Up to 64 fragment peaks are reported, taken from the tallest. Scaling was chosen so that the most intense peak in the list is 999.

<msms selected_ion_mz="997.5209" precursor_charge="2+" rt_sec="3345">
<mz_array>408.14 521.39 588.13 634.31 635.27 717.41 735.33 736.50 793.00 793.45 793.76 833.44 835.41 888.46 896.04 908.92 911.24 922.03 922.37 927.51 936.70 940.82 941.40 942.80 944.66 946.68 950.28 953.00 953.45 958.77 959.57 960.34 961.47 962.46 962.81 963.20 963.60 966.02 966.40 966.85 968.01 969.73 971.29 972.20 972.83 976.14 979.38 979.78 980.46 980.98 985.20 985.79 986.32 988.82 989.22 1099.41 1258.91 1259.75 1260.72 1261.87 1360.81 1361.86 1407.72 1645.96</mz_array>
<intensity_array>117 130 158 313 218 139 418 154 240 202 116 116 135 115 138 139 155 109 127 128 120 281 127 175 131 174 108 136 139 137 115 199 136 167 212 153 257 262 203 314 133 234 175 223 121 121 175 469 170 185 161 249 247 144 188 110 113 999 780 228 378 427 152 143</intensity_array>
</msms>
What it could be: {"GYKGDLTPAQTLDLLC[+57.0215]TK": "probable"}
PTMs: carbamidomethylation on C16
Formula: C87H144N22O29S
Precursor error: +4.1 ppm
Matched intensity: 30%
Cleavages seen: 5 of 17
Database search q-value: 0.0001
Order taken from the database: G1-K3, G4-L6, P8-Q10, T11-L15, C16-K18
Marked peaks:
y_3	408.14
y_8	963.60
y_11	1259.75
y_12	1360.81
y_15	1645.96
b_7	735.33
b_7-18	717.41
y_4 or b_5	521.39
b_6 or y_5	634.31
precursor-18^2+	988.82
b_7 isotope	736.50
y_11 isotope	1260.72

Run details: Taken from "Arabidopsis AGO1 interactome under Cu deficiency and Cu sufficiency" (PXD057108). This one is from Arabidopsis thaliana. The study searches for proteins interacting with ARGONAUTE 1 (AGO1) in Arabidopsis seedlings grown under copper deficiency or copper sufficiency. Twin-Strep-tagged AGO1 complexes from independent transgenic lines were affinity purified and identified by tandem MS, with a TST-GFP line as a control for nonspecific binding. Conditions of this sample: strain: Col-0; material: seedlings; time: 12 days growth; extract: Strep-Tactin affinity purification of TST-AGO1 complexes. Cleaved with trypsin. How were the spectra acquired? On Orbitrap Fusion, using CID. Fragment m/z values are accurate only to about 0.5.